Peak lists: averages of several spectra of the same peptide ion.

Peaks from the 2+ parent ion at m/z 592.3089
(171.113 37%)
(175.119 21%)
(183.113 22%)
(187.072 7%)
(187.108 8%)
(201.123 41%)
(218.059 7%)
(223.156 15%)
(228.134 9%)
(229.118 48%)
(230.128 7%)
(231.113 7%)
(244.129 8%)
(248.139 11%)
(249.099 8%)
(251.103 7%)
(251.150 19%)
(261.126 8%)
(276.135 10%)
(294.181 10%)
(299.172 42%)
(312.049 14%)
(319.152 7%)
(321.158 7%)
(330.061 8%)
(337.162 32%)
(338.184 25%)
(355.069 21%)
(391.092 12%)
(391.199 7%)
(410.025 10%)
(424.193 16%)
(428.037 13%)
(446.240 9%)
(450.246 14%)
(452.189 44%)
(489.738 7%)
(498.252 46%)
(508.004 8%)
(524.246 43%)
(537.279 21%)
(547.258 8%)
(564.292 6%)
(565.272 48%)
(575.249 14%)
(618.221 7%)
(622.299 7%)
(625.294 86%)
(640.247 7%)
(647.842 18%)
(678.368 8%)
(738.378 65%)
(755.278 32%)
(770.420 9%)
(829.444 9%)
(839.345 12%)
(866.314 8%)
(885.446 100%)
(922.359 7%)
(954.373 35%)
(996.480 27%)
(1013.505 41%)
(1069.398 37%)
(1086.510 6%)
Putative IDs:
1) AVQFLTGEYR - 99%
Modifications: none
Theoretical neutral mass: 1182.6033 Da
Cleavages seen: 7 of 9
Species: Escherichia coli
Stretches of unproven order: A1-V2, G7-E8
Peak annotations:
mz,ion
175.119,y1
338.184,y2
524.246,y4
625.294,y5
738.378,y6
885.446,y7
1013.505,y8
171.113,b2
299.172,b3
446.240,b4
321.158,y2-NH3
996.480,y8-NH3
498.252,y8-H2O++
187.072,int GE
228.134,int VQ
248.139,int QF-CO
276.135,int QF

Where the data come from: Source species: Escherichia coli. Spectra were acquired by HCD fragmentation.